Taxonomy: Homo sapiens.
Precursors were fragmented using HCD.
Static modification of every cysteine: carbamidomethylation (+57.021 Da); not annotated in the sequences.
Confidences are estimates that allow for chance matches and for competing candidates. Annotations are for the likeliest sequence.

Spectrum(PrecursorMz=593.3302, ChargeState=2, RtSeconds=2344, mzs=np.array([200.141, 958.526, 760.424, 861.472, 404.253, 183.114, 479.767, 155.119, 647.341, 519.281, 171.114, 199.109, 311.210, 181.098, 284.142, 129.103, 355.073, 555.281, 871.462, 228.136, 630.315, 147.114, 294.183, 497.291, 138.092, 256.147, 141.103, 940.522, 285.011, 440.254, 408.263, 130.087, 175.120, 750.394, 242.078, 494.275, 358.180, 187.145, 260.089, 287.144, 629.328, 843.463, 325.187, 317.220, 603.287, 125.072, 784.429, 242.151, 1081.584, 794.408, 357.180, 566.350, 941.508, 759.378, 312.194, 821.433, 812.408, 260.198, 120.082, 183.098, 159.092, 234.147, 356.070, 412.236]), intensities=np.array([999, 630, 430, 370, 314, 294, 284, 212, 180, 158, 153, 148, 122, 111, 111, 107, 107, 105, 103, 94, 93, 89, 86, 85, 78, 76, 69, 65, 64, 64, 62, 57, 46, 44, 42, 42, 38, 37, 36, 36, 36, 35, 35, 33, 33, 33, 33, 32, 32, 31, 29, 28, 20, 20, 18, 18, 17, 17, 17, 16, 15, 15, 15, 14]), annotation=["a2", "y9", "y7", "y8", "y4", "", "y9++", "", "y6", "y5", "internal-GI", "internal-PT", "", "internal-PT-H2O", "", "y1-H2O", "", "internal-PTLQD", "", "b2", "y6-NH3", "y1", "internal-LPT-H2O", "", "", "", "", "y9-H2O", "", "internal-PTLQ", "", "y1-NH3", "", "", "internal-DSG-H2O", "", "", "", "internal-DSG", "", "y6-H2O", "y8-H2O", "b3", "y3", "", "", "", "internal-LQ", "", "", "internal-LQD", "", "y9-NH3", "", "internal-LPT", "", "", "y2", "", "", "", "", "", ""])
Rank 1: NLPTLQDSGIK (99%)
Mods: none
Chemical formula: C51H88N14O18
Monoisotopic mass: 1184.6401 Da
Error: +4.8 ppm
Bond coverage: 9 of 10
Protein match: Sodium-dependent phosphate transport protein 2B (SLC34A2, O95436)
Protein positions: 71-81
Order taken from the database: N1-L2